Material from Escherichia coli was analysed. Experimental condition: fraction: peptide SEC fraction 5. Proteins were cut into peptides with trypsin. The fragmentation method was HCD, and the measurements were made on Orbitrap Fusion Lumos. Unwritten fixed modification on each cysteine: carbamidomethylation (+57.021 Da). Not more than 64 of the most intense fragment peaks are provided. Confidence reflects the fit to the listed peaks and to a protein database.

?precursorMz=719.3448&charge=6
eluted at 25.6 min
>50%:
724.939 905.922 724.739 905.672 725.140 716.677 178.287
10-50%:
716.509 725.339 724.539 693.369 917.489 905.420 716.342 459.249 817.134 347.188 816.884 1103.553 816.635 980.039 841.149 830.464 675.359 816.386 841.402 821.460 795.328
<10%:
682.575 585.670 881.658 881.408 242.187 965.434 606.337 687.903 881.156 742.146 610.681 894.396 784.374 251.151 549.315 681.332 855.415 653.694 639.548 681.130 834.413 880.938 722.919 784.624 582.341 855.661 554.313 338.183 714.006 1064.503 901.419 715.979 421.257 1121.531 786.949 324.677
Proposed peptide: IHAVQGSPCVETCQHALDQLIMHSQPTHAVAVFDDENR
Match probability: 0.60
Other possibilities: none of these (prob. 0.40)
Ions assigned:
prec-NH3⁶⁺+i	716.68
prec-NH3⁶⁺	716.51
b7	693.37
prec-H2O⁶⁺	716.34
b7²⁺	347.19
b7-H2O	675.36
y6	795.33
y8	965.43
b6	606.34
y7	894.40
b2	251.15
b5	549.32
b7-H2O²⁺	338.18
y9	1064.50
b4	421.26